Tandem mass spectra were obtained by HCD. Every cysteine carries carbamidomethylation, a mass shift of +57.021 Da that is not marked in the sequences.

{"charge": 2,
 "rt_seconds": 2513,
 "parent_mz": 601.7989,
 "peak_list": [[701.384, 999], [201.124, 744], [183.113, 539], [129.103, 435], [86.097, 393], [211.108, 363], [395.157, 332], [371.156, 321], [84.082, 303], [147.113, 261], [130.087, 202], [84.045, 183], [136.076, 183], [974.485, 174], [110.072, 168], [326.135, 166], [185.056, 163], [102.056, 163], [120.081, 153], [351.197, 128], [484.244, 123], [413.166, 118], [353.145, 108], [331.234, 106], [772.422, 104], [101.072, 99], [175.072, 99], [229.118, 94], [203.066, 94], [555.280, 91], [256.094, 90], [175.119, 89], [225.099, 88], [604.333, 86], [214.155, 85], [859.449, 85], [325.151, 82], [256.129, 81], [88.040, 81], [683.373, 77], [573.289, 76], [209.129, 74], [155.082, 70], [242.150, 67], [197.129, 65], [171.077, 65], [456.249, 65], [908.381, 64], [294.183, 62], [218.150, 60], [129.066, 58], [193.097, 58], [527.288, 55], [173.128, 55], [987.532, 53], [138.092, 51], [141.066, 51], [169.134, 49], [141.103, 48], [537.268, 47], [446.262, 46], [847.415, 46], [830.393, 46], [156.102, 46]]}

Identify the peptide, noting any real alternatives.
EVDSAPGTDLAK (99%)

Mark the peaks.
{"y1": 147.113, "y2": 218.150, "y3": 331.234, "y4": 446.262, "y6": 604.333, "y7": 701.384, "y7^2": 351.197, "y8": 772.422, "y9": 859.449, "y10": 974.485, "b2": 229.118, "y1-H2O": 129.103, "y1-NH3": 130.087, "y7-H2O": 683.373, "b2-H2O": 211.108, "b3-H2O": 326.135, "b4-H2O": 413.166, "a1": 102.056, "a2": 201.124, "int(PG)": 155.082, "int(DS-CO)": 175.072, "int(DS-H2O)": 185.056, "int(DS)": 203.066, "int(SAP)": 256.129, "int(DSAP)": 371.156, "int(PGTDL)": 484.244, "int(PGTDLA)": 555.280, "immonium E-H2O": 84.045, "immonium K-NH3": 84.082, "immonium L/I": 86.097, "immonium D": 88.040}

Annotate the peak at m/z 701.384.
m/z 701.384 = y7; the last 7 residues (PGTDLAK), charge 1+.

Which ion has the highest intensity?
At m/z 701.384: y7, corresponding to the last 7 residues (PGTDLAK), charge 1+.

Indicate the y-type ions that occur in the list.
y1, y2, y3, y4, y6, y7, y8, y9 and y10.